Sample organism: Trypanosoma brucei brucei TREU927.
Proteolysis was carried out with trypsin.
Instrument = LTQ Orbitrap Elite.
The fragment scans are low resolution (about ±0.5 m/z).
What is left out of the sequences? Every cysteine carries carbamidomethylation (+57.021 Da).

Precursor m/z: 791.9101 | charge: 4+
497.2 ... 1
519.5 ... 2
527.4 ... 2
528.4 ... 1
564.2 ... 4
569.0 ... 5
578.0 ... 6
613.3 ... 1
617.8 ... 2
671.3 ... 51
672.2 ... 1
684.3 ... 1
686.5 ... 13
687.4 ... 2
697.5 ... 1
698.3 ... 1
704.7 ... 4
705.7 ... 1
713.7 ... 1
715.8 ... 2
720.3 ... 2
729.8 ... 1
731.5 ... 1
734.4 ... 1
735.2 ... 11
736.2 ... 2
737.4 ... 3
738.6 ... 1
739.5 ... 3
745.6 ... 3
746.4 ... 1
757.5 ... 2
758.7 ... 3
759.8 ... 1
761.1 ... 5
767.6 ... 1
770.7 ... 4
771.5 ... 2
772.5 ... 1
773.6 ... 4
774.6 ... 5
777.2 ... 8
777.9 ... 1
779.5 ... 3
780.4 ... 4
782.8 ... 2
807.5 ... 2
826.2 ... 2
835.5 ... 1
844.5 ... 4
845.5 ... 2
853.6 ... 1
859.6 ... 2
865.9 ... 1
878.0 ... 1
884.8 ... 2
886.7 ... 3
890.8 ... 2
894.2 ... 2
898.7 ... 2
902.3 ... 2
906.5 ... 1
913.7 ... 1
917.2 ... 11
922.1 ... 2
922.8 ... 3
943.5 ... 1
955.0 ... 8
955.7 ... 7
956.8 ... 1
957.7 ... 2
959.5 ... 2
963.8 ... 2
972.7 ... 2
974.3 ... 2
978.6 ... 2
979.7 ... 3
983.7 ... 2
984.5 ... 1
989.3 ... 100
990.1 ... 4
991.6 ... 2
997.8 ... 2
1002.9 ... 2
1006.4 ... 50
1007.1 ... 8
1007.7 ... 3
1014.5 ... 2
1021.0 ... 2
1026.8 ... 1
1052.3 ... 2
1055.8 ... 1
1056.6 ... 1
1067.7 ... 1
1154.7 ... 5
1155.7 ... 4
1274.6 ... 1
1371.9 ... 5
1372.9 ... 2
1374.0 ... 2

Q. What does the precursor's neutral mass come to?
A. M = (m/z − 1.00728) × 4 = 3163.611 Da.

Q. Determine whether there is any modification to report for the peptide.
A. None.

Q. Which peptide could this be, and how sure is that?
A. TVTDGDRVPNVPAAQQMEQLAFLAHAAVSK
Chance of being right: 0.99
Runners-up: -

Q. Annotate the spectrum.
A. 671.3: y19^3 | 779.5: y8-NH3 | 844.5: b8 | 845.5: b8 isotope | 886.7: y16^2 | 917.2: y26^3 | 922.1: y17^2 | 955.7: b18^2 | 989.3: y28^3 | 1006.4: y19^2 | 1007.1: b29^3 | 1154.7: b11 | 1155.7: b11 isotope

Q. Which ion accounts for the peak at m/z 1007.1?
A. The ion at m/z 1007.1 is b29^3, corresponding to the first 29 residues (TVTDGDRVPNVPAAQQMEQLAFLAHAAVS), charge 3+.

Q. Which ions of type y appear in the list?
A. y16, y17, y19, y26 and y28.